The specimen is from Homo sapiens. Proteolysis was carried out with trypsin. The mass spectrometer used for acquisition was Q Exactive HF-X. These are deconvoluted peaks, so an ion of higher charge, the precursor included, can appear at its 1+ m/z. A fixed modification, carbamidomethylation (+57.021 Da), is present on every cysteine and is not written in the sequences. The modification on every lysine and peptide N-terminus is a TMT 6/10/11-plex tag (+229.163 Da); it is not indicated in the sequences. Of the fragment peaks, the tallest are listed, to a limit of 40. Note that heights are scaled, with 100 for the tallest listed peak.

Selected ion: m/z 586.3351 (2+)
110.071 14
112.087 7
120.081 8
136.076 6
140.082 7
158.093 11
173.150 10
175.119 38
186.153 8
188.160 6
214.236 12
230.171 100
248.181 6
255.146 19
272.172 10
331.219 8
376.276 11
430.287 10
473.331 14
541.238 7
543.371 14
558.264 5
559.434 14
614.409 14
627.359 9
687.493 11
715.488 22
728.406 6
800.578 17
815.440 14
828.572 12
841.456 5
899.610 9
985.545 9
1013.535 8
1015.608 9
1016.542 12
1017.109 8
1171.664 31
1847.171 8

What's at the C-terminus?
It is arginine (R).

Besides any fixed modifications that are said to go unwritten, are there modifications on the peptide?
No, none to report.

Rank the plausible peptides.
TVLAPGNDR - very strong, 98%

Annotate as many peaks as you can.
m/z 112.087: imm. R-NH3
m/z 158.093: y1-NH3
m/z 175.119: y1
m/z 230.171: whole tag
m/z 331.219: b1
m/z 430.287: b2
m/z 541.238: y5-NH3
m/z 543.371: b3
m/z 558.264: y5
m/z 614.409: b4
m/z 841.456: y8
m/z 1171.664: precursor

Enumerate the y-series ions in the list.
y1, y5 and y8.

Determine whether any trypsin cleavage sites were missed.
Missed cleavages: none.

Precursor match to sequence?
Calc. m/z 586.3353, error -0.3 ppm.

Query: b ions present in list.
b1, b2, b3 and b4.